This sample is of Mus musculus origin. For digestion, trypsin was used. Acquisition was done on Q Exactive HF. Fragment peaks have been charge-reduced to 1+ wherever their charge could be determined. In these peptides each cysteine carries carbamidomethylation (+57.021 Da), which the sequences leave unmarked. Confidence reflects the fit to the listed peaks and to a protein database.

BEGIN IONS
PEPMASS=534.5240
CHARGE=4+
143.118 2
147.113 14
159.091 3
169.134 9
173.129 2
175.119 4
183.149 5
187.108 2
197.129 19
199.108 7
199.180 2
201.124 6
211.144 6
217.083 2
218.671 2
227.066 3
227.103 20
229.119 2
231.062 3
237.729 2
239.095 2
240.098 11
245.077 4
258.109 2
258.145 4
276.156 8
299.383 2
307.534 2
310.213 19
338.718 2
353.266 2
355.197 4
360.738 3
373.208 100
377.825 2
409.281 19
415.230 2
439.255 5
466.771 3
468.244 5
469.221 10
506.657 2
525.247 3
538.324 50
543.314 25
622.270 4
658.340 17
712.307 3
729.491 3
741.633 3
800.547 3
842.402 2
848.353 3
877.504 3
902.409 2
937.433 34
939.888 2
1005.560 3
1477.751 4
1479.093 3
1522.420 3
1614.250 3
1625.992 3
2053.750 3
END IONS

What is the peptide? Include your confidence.
PVIVEPLEQLDDEDGLPEK
ID confidence: 99%

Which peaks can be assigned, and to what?
- 147.113: y1
- 169.134: a2
- 183.149: internal-PL-CO
- 187.108: y3(2+)
- 197.129: b2
- 199.108: internal-EP-CO
- 201.124: internal-VE-CO
- 211.144: internal-PL
- 217.083: internal-DE-CO
- 227.066: internal-DE-H2O
- 227.103: internal-EP
- 229.119: internal-VE
- 231.062: internal-DD
- 240.098: internal-EQ-H2O
- 245.077: internal-DE
- 258.109: internal-EQ
- 258.145: y2-H2O
- 276.156: y2
- 310.213: b3
- 355.197: y3-H2O
- 373.208: y3
- 409.281: b4
- 439.255: internal-IVEP
- 468.244: internal-PLEQ
- 538.324: b5
- 543.314: y5
- 658.340: y6
- 877.504: b8
- 902.409: y8
- 1005.560: b9
- 1477.751: b13

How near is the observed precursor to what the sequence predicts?
The calculated m/z comes out at 534.5243, for an error of -0.6 ppm.

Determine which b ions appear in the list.
b2, b3, b4, b5, b8, b9 and b13.

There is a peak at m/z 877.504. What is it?
The signal at m/z 877.504 is annotated b8: the first 8 residues (PVIVEPLE), charge 1+.